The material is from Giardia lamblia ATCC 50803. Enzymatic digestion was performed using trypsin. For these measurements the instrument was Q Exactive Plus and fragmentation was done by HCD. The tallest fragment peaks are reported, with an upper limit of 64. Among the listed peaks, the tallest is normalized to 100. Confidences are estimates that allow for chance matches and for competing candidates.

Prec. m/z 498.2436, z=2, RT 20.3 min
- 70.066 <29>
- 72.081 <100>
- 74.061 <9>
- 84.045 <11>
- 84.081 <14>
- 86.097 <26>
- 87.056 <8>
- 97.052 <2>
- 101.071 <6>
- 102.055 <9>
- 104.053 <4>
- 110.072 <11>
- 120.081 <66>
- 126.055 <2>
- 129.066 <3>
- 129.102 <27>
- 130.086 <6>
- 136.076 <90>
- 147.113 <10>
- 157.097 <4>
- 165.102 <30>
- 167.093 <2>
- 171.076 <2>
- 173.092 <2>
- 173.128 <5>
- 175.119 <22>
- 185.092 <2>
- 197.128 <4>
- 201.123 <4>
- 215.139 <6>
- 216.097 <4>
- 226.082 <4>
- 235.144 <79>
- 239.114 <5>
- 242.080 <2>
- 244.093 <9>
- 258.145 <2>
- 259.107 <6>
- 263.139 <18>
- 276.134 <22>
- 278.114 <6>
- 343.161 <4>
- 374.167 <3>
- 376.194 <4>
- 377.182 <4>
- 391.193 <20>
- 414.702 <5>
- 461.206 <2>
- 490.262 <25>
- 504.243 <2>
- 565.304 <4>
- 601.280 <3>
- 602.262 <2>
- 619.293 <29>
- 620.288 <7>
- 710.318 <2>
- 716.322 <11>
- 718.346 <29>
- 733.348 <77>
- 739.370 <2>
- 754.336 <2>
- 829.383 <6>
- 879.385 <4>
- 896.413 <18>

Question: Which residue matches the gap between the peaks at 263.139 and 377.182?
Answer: The two peaks differ by 114.043; this matches asparagine (N), residue mass 114.043.

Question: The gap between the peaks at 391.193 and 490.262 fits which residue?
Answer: The step is 99.069; valine (V) has residue mass 99.068 and matches it.

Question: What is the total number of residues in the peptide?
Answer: Length: 8 residues.

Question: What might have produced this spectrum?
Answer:
1) VYNEVSER: 0.99

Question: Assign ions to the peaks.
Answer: 72.081: Imm-V, 84.045: Imm-E-H2O, 87.056: Imm-N, 102.055: Imm-E, 136.076: Imm-Y, 175.119: y1, 216.097: int NE-CO, 226.082: int NE-H2O, 235.144: a2, 244.093: int NE, 263.139: b2, 278.114: int YN, 343.161: int NEV, 374.167: y3-NH3, 377.182: b3, 391.193: y3, 490.262: y4, 716.322: y6-NH3, 733.348: y6, 879.385: y7-NH3, 896.413: y7

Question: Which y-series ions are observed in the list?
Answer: y1, y3, y4, y6 and y7.

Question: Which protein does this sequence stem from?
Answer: 40S ribosomal protein S7 (GL50803_0014329, A8BT38, Giardia intestinalis), residues 162 to 169.